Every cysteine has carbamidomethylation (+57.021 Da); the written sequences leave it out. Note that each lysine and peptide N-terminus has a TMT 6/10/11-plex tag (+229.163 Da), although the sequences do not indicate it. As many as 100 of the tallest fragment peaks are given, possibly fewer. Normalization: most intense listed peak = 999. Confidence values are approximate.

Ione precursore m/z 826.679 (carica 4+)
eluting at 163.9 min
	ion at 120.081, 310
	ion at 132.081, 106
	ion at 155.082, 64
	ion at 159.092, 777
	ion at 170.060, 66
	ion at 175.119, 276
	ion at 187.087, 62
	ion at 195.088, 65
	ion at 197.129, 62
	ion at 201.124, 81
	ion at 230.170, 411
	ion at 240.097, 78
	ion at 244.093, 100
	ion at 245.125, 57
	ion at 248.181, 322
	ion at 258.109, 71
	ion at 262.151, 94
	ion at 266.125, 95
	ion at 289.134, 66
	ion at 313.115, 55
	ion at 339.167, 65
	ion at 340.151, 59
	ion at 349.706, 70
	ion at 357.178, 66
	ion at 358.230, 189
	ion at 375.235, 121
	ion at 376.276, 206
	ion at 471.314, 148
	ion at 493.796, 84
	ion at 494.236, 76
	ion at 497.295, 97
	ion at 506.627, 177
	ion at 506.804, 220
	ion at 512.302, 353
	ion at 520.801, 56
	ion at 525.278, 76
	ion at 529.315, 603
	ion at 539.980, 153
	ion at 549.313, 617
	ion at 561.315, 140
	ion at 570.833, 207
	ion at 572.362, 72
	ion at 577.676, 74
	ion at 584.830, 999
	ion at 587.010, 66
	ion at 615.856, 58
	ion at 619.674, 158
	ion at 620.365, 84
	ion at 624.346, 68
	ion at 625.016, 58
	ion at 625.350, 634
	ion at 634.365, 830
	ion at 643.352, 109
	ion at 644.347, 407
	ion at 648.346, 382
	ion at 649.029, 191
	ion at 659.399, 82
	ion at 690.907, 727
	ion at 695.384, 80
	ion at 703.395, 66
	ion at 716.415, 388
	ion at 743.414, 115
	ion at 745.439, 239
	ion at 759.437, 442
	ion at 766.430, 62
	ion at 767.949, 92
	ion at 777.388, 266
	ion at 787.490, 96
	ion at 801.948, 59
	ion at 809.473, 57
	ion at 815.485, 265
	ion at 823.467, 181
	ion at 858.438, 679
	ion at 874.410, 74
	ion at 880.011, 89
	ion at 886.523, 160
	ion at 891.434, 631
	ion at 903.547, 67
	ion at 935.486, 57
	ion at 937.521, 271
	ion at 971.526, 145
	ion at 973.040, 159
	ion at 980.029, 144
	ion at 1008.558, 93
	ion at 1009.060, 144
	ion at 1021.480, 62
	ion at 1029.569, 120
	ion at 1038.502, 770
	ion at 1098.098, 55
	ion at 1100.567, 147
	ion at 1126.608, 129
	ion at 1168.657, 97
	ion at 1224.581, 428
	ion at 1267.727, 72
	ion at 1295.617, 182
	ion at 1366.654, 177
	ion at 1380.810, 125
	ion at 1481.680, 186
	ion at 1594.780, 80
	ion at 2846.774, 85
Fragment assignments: imm. F 120.081, imm. W 159.092, y1 175.119, intact tag 230.170, y2-NH3 245.125, internal DAA 258.109, y2 262.151, internal QID 357.178, b1 358.230, y3 375.235, b2 471.314, internal HQID 494.236, y4 561.315, b3 572.362, y5 648.346, b4 659.399, b5 716.415, y6 777.388, a6 787.490, b6 815.485, y7-NH3 874.410, b7 886.523, y7 891.434, y8-NH3 1021.480, y8 1038.502, b10-CH4SO 1168.657, y9 1224.581, b11-CH4SO 1267.727, y10 1295.617, y11 1366.654, b12-CH4SO 1380.810, y12 1481.680, y13 1594.780
Peptide: QLTSGVAM[+15.9949]AQVLHQIDAAWFNESWLSR
Posterior probability: 0.99
Lower-ranked matches: none
PTMs: oxidation on M8
Calculated monoisotopic mass: 3302.6709 Da
Protein match: Protein Hook homolog 1 (HOOK1, Q9UJC3)
Location: 36-62
Taxon: Homo sapiens
Residues the ladder does not order: M8-Q14

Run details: The sample is from Homo sapiens. The sample: material: lung tissue; clinical group: never-smoker lung adenocarcinoma without EGFR or ALK alteration; extract: tryptic peptides, high-pH reversed-phase fraction, global proteome; fraction: 11. Protease used: trypsin. Which instrument and fragmentation? Q Exactive and HCD.